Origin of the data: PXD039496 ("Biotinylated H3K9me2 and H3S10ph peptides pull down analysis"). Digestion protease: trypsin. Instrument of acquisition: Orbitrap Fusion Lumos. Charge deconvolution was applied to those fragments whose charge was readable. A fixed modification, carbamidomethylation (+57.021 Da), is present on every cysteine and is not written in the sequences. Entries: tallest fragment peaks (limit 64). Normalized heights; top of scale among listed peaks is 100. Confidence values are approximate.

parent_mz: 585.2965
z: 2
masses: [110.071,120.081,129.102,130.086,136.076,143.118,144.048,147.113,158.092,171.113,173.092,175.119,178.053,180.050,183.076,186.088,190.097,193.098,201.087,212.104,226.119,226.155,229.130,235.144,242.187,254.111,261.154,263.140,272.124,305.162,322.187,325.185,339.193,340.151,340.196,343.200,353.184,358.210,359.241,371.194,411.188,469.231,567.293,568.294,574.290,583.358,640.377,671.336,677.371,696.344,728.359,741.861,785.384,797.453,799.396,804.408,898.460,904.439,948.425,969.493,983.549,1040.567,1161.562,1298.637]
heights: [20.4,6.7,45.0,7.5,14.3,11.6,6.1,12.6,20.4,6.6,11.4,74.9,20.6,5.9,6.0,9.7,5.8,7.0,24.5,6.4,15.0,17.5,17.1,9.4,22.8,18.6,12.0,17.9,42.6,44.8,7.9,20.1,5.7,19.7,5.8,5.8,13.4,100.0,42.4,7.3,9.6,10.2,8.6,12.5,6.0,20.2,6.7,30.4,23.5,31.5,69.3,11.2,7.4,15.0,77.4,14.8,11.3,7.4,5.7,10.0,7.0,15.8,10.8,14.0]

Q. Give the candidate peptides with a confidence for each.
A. EAAVAGPSEPGGK (0.90)

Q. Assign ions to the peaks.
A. [(358.21, "y4+"), (799.40, "y9+"), (728.36, "y8+"), (129.10, "y1-H2O+"), (272.12, "b3+"), (671.34, "y7+"), (201.09, "b2+"), (325.19, "int(VAGP)"), (254.11, "b3-H2O+"), (226.12, "int(AGP)"), (353.18, "b4-H2O+"), (147.11, "y1+"), (261.15, "y3+"), (173.09, "a2+"), (898.46, "y10+"), (969.49, "y11+"), (411.19, "int(PSEP)"), (130.09, "y1-NH3+"), (371.19, "b4+"), (212.10, "int(PGG)"), (574.29, "y6+"), (183.08, "b2-H2O+"), (340.20, "y4-H2O+"), (343.20, "a4+")]

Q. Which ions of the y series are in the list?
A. y1, y3, y4, y6, y7, y8, y9, y10 and y11.

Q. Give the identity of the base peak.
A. Identity of m/z 358.210: y4+ - the last 4 residues (PGGK), charge 1+.

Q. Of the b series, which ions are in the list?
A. b2, b3 and b4.

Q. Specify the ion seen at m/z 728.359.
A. m/z 728.359: y8+, the last 8 residues (GPSEPGGK), charge 1+.